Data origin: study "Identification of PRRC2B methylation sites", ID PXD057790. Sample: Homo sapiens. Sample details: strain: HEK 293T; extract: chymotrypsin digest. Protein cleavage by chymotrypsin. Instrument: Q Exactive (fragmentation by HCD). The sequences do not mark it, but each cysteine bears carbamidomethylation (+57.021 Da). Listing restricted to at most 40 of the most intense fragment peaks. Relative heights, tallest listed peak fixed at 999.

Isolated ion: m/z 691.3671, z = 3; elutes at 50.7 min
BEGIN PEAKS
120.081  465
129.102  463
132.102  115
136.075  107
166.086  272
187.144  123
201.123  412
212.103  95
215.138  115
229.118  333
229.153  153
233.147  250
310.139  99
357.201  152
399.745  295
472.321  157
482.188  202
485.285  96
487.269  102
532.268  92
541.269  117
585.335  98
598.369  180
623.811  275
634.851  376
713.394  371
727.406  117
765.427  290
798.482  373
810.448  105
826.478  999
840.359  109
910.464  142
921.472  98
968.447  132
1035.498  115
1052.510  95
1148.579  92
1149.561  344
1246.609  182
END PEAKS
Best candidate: VEISRQLPPN(deam)GDPNFKLF [85%]
Molecular formula: C95H146N24O28
Monoisotopic mass: 2071.0738 Da
Precursor mass error: +2.7 ppm
From protein: Far upstream element-binding protein 2 (KHSRP, Q92945)
Residues: 458-475
Neutral mass: 2071.079 Da
Stretches of unproven order: V1-E2, I3-R5, N10-D12, P13-L17
Interpreted peaks:
120.081,imm(F)
166.086,y1
201.123,a2
212.103,PN internal
229.118,b2
310.139,PPN(deam) internal
357.201,b6++
482.188,PPN(deam)GD internal
485.285,ISRQ internal
487.269,PNFK internal
585.335,b5
623.811,y11++
713.394,b6
765.427,y6
798.482,a7
826.478,b7
1052.510,y9
1149.561,y10
1246.609,y11